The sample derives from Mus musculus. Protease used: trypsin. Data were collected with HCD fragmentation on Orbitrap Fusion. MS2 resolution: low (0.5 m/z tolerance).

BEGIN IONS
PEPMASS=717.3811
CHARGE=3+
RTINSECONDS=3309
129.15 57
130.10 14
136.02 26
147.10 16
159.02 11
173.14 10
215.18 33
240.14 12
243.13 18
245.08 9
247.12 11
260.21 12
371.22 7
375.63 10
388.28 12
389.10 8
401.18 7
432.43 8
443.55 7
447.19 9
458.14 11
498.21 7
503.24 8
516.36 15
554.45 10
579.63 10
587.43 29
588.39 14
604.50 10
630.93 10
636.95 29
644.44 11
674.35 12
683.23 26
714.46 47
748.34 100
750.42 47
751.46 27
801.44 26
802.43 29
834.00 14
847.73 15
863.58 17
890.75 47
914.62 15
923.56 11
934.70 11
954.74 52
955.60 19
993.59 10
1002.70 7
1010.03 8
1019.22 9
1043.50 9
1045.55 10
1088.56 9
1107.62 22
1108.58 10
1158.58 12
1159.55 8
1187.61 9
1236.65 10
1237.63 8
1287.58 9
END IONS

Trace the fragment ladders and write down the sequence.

Charge 3+ and m/z 717.3811 put the neutral mass of the precursor at 2149.121 Da.

y series, C-terminal residue first, counted from water plus a proton (19.018):
y1 147.10: +128.08 = K/Q
y2 260.21: +113.11 = L/I
y3 388.28: +128.07 = K/Q
y4 516.36: +128.08 = K/Q
y5 587.43: +71.07 = A
y6 750.42: +162.99 = Y
y7 863.58: +113.16 = L/I
y9 1107.62: +244.04 = a gap that may be D + E, or F + P, or L/I + M, or M(+15.99) + P (this step gives no order)
y10 1236.65: +129.03 = E
What remains between the final y ion and the whole peptide (MH+)? 913.48 = a gap of unknown composition

b series, read from the N-terminus, beginning at a proton (1.007):
b2 243.13: +242.12 = a gap that may be E + L/I, or K/Q + N (this step gives no order)
b3 371.22: +128.09 = K/Q
b(n) 801.44: +430.22 = a gap of unknown composition
b(n) 914.62: +113.18 = L/I
b(n) 1043.50: +128.88 = E
b(n) 1158.58: +115.08 = D
b(n) 1287.58: +129.00 = E

These steps get as far as {242.12}(K/Q){430.22}LEDELYA(K/Q)(K/Q)L(K/Q), leaving the gaps open. Any L could be I.

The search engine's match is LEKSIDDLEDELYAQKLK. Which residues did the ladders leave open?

242.12: LE, 242.127 by calculation
430.22: SIDD, 430.170 by calculation
Total: 2149.115 Da calculated, 2149.121 Da from the precursor.

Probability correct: 99%
Assigned peaks:
| m/z | ion |
|---|---|
| 147.10 | y1 |
| 260.21 | y2 |
| 388.28 | y3 |
| 516.36 | y4 |
| 587.43 | y5 |
| 750.42 | y6 |
| 863.58 | y7 |
| 432.43 | y7^2 |
| 1107.62 | y9 |
| 554.45 | y9^2 |
| 1236.65 | y10 |
| 890.75 | y15^2 |
| 954.74 | y16^2 |
| 636.95 | y16^3 |
| 1019.22 | y17^2 |
| 243.13 | b2 |
| 371.22 | b3 |
| 801.44 | b7 |
| 401.18 | b7^2 |
| 914.62 | b8 |
| 1043.50 | b9 |
| 1158.58 | b10 |
| 1287.58 | b11 |
| 644.44 | b11^2 |
| 1002.70 | b17^2 |
| 129.15 | y1-H2O |
| 498.21 | y4-H2O |
| 1010.03 | y17-H2O^2 |
| 993.59 | b17-H2O^2 |
| 215.18 | a2 |
| 458.14 | b4 or b8^2 |
| 136.02 | Imm-Y |
| 588.39 | y5 iso1 |
| 751.46 | y6 iso1 |
| 1108.58 | y9 iso1 |
| 1159.55 | b10 iso1 |
| 1237.63 | y10 iso1 |